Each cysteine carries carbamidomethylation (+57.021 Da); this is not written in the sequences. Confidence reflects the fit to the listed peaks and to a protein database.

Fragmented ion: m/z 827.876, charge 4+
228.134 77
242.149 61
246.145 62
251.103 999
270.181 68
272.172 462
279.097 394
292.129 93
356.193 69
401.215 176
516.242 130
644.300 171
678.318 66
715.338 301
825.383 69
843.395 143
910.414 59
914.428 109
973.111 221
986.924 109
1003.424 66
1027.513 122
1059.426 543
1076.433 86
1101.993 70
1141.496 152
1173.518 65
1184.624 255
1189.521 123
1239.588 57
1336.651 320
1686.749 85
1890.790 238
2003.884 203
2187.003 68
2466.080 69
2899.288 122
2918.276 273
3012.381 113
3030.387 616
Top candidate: DYLGDFIEHYAQLGPSQPPDLAQAQDEPR plus a calcium ion in place of two protons (+37.947 Da), site not determined, 0.40; something else, 0.60
Observed mass: 3307.475 Da
Peak labels: 251.103 a2; 3030.387 y27; 272.172 y2; 279.097 b2; 1336.651 y12; 715.338 y6; 973.111 y26(3+); 401.215 y3; 644.300 y5; 1141.496 b20(2+); 843.395 y7; 516.242 y4; 1189.521 b21-NH3(2+); 2899.288 y26-H2O; 1027.513 y9; 3012.381 y27-H2O; 914.428 y8; 986.924 b17(2+); 2466.080 b22; 825.383 y7-H2O; 242.149 internal QL; 1239.588 y11

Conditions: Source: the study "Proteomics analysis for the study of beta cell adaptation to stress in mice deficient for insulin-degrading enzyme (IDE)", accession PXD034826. The sample was prepared from Mus musculus. Islets (~100 per mouse) lysed in RIPA, ethanol-precipitated, reduced/alkylated (TCEP/CAA), trypsin digested; nanoLC on 50 cm C18 column, 180 min gradient, Q Exactive Plus, top-10 data-dependent HCD, triplicate injections. Sample details: strain: NOD; material: pancreatic islets. enzyme=trypsin. Fragment m/z values are singly charged equivalents where a charge could be assigned, and as recorded otherwise.